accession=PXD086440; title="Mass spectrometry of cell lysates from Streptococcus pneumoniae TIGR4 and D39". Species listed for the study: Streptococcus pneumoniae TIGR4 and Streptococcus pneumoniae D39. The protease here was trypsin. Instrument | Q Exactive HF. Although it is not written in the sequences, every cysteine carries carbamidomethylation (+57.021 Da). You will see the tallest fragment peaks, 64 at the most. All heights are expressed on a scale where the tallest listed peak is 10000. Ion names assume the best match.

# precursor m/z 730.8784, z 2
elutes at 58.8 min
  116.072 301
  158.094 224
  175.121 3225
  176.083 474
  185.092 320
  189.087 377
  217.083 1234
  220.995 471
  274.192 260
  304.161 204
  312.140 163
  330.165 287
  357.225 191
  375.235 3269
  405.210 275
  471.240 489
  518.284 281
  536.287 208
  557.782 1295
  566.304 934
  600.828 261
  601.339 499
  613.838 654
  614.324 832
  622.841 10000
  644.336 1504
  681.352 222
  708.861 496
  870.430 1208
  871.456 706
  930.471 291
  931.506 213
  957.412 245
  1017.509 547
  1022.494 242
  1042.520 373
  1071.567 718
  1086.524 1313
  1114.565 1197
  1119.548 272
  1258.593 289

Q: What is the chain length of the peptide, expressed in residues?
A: A total of 13 residues.

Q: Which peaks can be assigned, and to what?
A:
175.12	y1+
274.19	y2+
375.24	y3+
644.34	y6+
566.30	y10++
622.84	y11++
217.08	b2+
330.17	b3+
1086.52	b10+
158.09	y1-NH3+
357.23	y3-H2O+
930.47	y8-NH3+
1017.51	y9-NH3+
1114.57	y10-NH3+
557.78	y10-NH3++
613.84	y11-H2O++
614.32	y11-NH3++
189.09	a2+
185.09	internal PS

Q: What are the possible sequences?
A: TDIPSFRPGDTVR - firm

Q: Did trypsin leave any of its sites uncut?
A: Zero missed sites.

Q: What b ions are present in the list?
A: b2, b3 and b10.